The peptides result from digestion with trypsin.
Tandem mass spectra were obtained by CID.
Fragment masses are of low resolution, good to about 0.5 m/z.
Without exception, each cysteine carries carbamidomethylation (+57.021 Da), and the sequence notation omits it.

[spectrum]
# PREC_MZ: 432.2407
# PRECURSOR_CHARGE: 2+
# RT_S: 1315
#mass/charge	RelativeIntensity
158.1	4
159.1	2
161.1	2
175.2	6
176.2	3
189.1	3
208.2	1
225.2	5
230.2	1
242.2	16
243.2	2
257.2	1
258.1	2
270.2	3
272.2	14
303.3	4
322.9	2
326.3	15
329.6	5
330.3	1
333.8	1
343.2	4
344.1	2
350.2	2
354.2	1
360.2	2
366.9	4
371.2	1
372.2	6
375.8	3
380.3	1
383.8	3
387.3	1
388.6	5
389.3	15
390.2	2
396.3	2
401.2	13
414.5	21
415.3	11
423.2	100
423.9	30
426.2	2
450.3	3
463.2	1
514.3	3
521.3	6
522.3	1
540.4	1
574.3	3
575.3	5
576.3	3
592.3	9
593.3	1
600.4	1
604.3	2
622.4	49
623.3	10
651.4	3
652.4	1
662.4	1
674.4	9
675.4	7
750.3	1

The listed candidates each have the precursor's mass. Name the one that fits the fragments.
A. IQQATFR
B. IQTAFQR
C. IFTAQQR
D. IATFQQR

Chosen: B (IQTAFQR). Matches among the b and y ions: 6 for A, 10 for B, 4 for C and 4 for D.

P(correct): 99%
Peaks accounted for: {"y1-NH3": 158.1, "y1": 175.2, "b2-NH3": 225.2, "b2": 242.2, "y2": 303.3, "b3-NH3": 326.3, "b3": 343.2, "y6^2+": 375.8, "prec-H2O^2+": 423.2, "y3": 450.3, "y4": 521.3, "y4 isotope": 522.3, "y5": 622.4, "y5 isotope": 623.3}